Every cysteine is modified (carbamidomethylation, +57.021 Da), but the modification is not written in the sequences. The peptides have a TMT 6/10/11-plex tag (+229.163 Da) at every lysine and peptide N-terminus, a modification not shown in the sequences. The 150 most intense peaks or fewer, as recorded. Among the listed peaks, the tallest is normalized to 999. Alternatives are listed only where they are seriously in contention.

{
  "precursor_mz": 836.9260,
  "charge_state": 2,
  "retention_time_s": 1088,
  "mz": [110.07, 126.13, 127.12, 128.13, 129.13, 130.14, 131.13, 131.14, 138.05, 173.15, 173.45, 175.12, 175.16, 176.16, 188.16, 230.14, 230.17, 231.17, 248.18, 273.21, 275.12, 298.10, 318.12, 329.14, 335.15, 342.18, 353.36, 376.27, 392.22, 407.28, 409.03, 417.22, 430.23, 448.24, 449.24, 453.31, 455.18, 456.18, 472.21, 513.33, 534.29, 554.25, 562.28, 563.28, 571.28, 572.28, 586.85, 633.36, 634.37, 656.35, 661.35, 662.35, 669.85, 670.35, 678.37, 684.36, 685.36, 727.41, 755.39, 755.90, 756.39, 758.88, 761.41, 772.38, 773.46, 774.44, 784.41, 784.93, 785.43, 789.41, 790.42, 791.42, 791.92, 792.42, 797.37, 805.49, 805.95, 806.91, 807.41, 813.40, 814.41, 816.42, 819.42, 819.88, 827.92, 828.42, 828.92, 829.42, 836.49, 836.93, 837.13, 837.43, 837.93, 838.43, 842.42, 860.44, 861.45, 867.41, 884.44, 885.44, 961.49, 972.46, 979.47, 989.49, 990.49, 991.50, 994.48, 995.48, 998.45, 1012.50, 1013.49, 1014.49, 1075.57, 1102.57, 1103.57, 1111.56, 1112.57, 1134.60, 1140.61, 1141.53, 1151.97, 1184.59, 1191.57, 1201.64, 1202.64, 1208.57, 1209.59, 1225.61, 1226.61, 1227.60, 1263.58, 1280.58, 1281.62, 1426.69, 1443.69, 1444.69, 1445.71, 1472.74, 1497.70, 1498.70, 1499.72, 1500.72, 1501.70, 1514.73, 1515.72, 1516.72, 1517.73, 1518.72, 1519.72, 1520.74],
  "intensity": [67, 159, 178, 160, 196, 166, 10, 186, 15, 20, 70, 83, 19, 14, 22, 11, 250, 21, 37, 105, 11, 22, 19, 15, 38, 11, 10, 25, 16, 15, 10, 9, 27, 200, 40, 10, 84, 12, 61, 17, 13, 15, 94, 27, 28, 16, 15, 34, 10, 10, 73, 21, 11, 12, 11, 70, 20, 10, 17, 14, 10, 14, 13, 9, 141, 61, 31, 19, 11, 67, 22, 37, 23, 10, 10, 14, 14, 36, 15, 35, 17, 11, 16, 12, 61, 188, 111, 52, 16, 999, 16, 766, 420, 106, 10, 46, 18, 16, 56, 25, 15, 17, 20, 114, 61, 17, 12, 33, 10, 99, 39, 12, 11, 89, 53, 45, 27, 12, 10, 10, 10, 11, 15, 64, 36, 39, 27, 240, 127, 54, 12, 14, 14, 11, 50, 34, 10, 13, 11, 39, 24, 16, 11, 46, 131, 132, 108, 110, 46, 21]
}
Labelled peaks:
y1 +R: 175.12
y2 +C: 335.15
y3 +H: 472.21
y4 +V: 571.28
y5 +I: 684.36
y6 +E: 813.40
y7 +A: 884.44
y8 +Q: 1012.50
y9 +V: 1111.56
y10 +N: 1225.61
b1 +W[+31.9898]: 448.24
b2 +N: 562.28
b3 +V: 661.35
b4 +Q: 789.41
b5 +A: 860.44
b6 +E: 989.49
b7 +I: 1102.57
b8 +V: 1201.64
b9^2+ +H: 669.85
y2-17: 318.12
y3-17: 455.18
y4-17: 554.25
y7-17: 867.41
y8-18: 994.48
y8-17: 995.48
y10-17: 1208.57
b4-17: 772.38
b6-17: 972.46
a2: 534.29
a3: 633.36
a4: 761.41
a6: 961.49
prec-18^2+: 827.92
prec-17^2+: 828.42
prec^2+: 836.93
internal-HC: 298.10
internal-QAE: 329.14
internal-NVQ: 342.18
imm. H: 110.07
tag ion: 230.17
reporter: 126.13
reporter: 127.12
reporter: 128.13
reporter: 129.13
reporter: 130.14
reporter: 131.14
tag ion isotope: 231.17
b1 isotope: 449.24
y3-17 isotope: 456.18
y4 isotope: 572.28
b3 isotope: 662.35
b9^2+ isotope: 670.35
y5 isotope: 685.36
b4 isotope: 790.42
y6 isotope: 814.41
prec-17^2+ isotope: 828.92
prec-17^2+ 2nd isotope: 829.42
prec^2+ isotope: 837.43
prec^2+ 2nd isotope: 837.93
prec^2+ 3rd isotope: 838.43
b5 isotope: 861.45
y7 isotope: 885.44
b6 isotope: 990.49
y8 isotope: 1013.49
b7 isotope: 1103.57
y9 isotope: 1112.57
b8 isotope: 1202.64
y10-17 isotope: 1209.59
y10 isotope: 1226.61
y10 2nd isotope: 1227.60
Proposed peptide: W[+31.9898]NVQAEIVHCR, probability 0.90
Chemical formula: C69[13C]4H114N21[15N]O21S | Mass error: +1.2 ppm | Matched intensity: 76% | Backbone bonds with an ion: 10 of 10 | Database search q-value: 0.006 | Precursor neutral mass: 1671.837 Da | Stretches of unproven order: none

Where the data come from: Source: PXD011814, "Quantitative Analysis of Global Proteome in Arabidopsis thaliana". The sample was taken from Arabidopsis thaliana. Sample details: material: seedling. The proteins underwent trypsin digestion. Fragment spectra were generated by HCD and measured on Q Exactive.